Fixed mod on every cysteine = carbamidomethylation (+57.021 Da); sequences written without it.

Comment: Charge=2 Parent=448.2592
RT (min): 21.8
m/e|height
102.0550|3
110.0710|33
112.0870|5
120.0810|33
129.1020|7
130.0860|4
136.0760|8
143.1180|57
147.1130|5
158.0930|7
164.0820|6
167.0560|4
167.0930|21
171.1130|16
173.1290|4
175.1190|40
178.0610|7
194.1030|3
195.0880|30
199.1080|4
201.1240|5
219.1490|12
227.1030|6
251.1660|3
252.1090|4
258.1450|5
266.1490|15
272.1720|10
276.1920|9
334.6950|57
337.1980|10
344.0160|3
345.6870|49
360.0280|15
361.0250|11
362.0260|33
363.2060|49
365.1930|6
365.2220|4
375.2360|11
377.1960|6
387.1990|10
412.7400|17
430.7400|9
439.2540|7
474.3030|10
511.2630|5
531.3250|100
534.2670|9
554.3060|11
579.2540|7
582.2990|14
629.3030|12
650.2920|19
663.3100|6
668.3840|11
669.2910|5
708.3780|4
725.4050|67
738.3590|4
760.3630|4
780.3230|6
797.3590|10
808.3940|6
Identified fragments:
y1 175.1190
y4 531.3250
y5 668.3840
y5++ 334.6950
b3 365.1930
y1-NH3 158.0930
a3 337.1980
prec-H2O++ 439.2540
imm(E) 102.0550
imm(H) 110.0710
imm(R-NH3) 112.0870
Sequences that fit:
1) LNHKEVR	very low
Observed mass: 894.504 Da
Another precursor seems to contribute: GERPAAPEFPDR, 3+, precursor 447.89. Ions: y3 387.1990, b5 511.2630, y4 534.2670, b6 582.2990, y5 663.3100, y6 760.3630, b8 808.3940

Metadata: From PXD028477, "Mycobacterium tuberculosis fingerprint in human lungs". The study covers Homo sapiens and Mycobacterium tuberculosis H37Rv. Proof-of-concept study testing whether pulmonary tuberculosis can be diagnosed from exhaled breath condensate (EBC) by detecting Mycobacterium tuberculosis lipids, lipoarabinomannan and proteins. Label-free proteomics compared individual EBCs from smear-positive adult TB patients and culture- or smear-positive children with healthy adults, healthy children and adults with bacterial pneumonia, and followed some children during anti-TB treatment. Recorded for this sample: material: exhaled breath condensate; extract: total protein, trypsin digest. Proteolytic enzyme: trypsin. Analysis was carried out on Q Exactive HF-X.